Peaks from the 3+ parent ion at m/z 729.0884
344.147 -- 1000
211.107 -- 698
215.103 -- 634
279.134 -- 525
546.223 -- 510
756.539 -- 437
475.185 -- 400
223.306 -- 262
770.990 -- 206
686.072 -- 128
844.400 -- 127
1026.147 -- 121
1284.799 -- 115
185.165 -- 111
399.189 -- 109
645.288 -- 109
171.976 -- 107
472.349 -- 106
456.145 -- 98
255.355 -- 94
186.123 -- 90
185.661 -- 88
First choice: (ac)-SVDMAVKVLDESLGKVVLIK
How sure: strong
PTMs: acetylation on the N-terminus | Calculated mass: 2184.2439 Da | Error: -0.3 ppm | Taxon: Nitrososphaera viennensis | Observed mass: 2184.243 Da
Peak labels: y4 at 472.349, y7 at 756.539, y14++ at 770.990, y19+++ at 686.072, b3 at 344.147, b4 at 475.185, b5 at 546.223, b6 at 645.288, b2-H2O at 211.107, internal-GK at 186.123, internal-VD at 215.103

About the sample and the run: Sample source (organism): Nitrososphaera viennensis EN76. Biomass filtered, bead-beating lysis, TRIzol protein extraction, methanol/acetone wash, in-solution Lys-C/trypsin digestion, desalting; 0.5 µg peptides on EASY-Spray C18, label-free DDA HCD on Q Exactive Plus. Recorded for this sample: strain: EN76; material: cells; treatment: copper limitation (TETA chelator); time: 13 days; extract: TRIzol protein extract. Digest: trypsin. The spectra were recorded on Q Exactive Plus. Charge deconvolution was applied to those fragments whose charge was readable.